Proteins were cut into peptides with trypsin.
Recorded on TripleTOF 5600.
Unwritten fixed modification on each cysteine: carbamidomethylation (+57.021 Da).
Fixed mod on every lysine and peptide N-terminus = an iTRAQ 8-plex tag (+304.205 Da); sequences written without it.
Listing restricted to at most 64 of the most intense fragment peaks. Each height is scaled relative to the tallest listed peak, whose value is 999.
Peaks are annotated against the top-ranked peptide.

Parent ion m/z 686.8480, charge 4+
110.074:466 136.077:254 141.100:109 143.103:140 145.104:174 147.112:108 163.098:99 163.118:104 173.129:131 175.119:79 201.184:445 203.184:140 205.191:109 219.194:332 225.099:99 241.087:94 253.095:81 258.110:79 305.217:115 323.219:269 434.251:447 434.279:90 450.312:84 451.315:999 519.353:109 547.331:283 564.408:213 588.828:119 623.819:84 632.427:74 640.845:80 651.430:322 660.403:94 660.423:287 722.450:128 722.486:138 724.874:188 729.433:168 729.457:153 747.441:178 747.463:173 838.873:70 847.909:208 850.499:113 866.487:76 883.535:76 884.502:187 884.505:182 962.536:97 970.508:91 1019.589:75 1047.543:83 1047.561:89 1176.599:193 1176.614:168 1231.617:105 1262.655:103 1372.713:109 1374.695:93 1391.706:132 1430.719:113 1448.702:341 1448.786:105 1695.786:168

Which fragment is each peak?
110.074: immonium H | 136.077: immonium Y | 225.099: internal SH | 434.251: b1 | 451.315: y1 | 519.353: a2 | 547.331: b2 | 564.408: y2 | 632.427: a3 | 651.430: y3 | 660.423: b3 | 724.874: b10^2 | 729.433: b4-H2O | 747.463: b4 | 847.909: b12^2 | 866.487: b5-H2O | 884.505: b5 | 962.536: y6-NH3 | 1047.561: b6 | 1176.614: b7 | 1374.695: b9-NH3 | 1391.706: b9 | 1430.719: b10-H2O | 1448.702: b10

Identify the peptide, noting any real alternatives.
1. ELISHYESQGMDAQEASIK, 0.99

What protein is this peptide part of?
Uncharacterized protein (Ahy_B08g090036, A0A444XZG5), residues 30 to 48 (other genes whose proteins hold it: 1).

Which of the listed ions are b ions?
b1, b2, b3, b4, b5, b6, b7, b9, b10 and b12.